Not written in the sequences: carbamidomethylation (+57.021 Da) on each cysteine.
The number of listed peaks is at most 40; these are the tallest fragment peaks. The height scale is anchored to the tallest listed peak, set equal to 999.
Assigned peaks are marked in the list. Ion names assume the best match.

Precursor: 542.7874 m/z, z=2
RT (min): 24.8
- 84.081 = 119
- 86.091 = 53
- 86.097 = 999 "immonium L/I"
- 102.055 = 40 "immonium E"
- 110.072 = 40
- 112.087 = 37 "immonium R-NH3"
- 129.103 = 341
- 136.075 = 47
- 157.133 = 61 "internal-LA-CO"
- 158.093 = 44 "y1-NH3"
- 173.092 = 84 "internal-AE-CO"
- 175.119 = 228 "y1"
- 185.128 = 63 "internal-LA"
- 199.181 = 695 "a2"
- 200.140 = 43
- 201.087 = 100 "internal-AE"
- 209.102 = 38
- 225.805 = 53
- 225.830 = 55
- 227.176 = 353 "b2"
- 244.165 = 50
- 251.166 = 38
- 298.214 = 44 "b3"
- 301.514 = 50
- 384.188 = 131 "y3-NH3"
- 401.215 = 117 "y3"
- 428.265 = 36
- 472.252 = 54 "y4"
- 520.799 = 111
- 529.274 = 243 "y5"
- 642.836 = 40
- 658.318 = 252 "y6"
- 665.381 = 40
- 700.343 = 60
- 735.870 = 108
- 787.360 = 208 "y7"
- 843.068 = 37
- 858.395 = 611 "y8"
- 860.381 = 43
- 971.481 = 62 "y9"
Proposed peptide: ILAEEGAPER [99%]
Mods: none | Calculated mass: 1083.5560 Da | From protein: TatD family hydrolase (OGH68_14575, A0ABY6I6F9) | Position in protein: 185-194 | Taxon: Streptomyces peucetius | Measured neutral mass: 1083.560 Da | Order not shown by the fragments: P8-E9

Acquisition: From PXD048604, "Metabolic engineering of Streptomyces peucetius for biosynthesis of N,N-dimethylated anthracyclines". The sample originates from Streptomyces peucetius subsp. caesius. Enzyme used for proteolysis: trypsin. Fragmentation by HCD; spectra measured on Q Exactive HF.